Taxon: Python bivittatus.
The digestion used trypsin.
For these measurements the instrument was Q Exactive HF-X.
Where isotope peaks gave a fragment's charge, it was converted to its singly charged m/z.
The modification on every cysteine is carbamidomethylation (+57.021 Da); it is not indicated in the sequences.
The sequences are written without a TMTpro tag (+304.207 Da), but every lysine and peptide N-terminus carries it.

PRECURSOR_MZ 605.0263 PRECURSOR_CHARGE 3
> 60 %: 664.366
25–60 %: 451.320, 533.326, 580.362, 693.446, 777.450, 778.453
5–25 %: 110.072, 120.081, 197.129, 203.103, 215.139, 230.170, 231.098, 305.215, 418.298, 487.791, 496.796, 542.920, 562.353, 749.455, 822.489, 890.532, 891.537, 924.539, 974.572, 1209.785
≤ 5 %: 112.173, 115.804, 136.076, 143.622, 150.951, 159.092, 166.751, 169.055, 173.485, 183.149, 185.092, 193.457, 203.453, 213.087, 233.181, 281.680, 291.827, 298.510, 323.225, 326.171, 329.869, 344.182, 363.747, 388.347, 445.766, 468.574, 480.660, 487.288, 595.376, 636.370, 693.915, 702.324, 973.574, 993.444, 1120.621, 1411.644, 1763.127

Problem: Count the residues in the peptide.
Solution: Peptide length = 10 residues.

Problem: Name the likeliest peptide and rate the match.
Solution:
#1 LDMILTELEK | 99%

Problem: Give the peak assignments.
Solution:
664.366 → b3
580.362 → y2
451.320 → y1
777.450 → b4
533.326 → b2
693.446 → y3
197.129 → int(LT-H2O)
305.215 → intact tag
822.489 → y4
231.098 → int(TE)
562.353 → y2-H2O
890.532 → b5
215.139 → int(LT)
749.455 → a4
203.103 → int(TE-CO)
418.298 → b1
326.171 → int(LTE-H2O)
973.574 → b6-H2O
1120.621 → b7
281.680 → y2-H2O++
344.182 → int(LTE)
636.370 → a3
213.087 → int(TE-H2O)

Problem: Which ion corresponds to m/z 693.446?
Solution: m/z 693.446: y3, the last 3 residues (LEK), charge 1+.

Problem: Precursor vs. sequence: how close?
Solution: The expected m/z is 605.0261, making the error +0.4 ppm.

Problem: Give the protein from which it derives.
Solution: 5-phosphohydroxy-L-lysine phospho-lyase (LOC103068075, A0A9F3QSN5), residues 429 to 438.